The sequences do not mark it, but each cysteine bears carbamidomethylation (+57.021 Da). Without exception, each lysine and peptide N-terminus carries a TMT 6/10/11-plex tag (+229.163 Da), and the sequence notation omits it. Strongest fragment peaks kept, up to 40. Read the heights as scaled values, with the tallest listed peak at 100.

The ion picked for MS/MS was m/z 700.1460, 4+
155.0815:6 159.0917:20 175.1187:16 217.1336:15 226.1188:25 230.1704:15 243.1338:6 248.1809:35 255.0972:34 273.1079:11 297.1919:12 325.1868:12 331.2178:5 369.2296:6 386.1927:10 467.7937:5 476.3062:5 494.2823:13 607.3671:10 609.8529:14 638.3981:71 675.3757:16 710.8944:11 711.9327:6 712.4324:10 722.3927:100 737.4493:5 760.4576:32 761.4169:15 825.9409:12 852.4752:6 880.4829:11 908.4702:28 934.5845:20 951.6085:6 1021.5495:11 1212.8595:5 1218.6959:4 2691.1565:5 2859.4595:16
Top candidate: TYLDWLEQPFPGAVPSLRPLLR
Confidence: very high, 99%
Chemical formula: C130[13C]4H206N31[15N]O33
Calculated monoisotopic mass: 2796.5530 Da
Matched intensity: 62%
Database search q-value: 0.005
From protein: Membrane-bound acylglycerophosphatidylinositol O-acyltransferase MBOAT7 (MBOAT7, Q96N66)
Organism: Homo sapiens
Observed mass: 2796.555 Da
Residues whose order the peaks leave open: E7-Q8, P11-V14, P15-L21
Peak identities:
155.0815 6 int PG
159.0917 20 immonium W
175.1187 16 y1
217.1336 15 ?
226.1188 25 int QP
230.1704 15 cleaved tag
243.1338 6 int LE
248.1809 35 ?
255.0972 34 ?
273.1079 11 ?
297.1919 12 ?
325.1868 12 int PGAV
331.2178 5 b1
369.2296 6 ?
386.1927 10 ?
467.7937 5 y8-NH3^2
476.3062 5 y8^2
494.2823 13 b2
607.3671 10 b3
609.8529 14 ?
638.3981 71 y12^2
675.3757 16 ?
710.8944 11 ?
711.9327 6 y13^2
712.4324 10 ?
722.3927 100 b4
737.4493 5 ?
760.4576 32 y14^2
761.4169 15 ?
825.9409 12 ?
852.4752 6 ?
880.4829 11 ?
908.4702 28 b5
934.5845 20 y8-NH3
951.6085 6 y8
1021.5495 11 b6
1212.8595 5 ?
1218.6959 4 ?
2691.1565 5 ?
2859.4595 16 ?

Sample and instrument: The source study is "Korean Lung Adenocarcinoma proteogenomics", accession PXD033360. The sample was prepared from Homo sapiens. The sample: material: lung tissue; clinical group: never-smoker lung adenocarcinoma without EGFR or ALK alteration; extract: tryptic peptides, high-pH reversed-phase fraction, global proteome; fraction: 23. The digest was prepared with trypsin. Tandem mass spectra were obtained on Q Exactive by means of HCD fragmentation.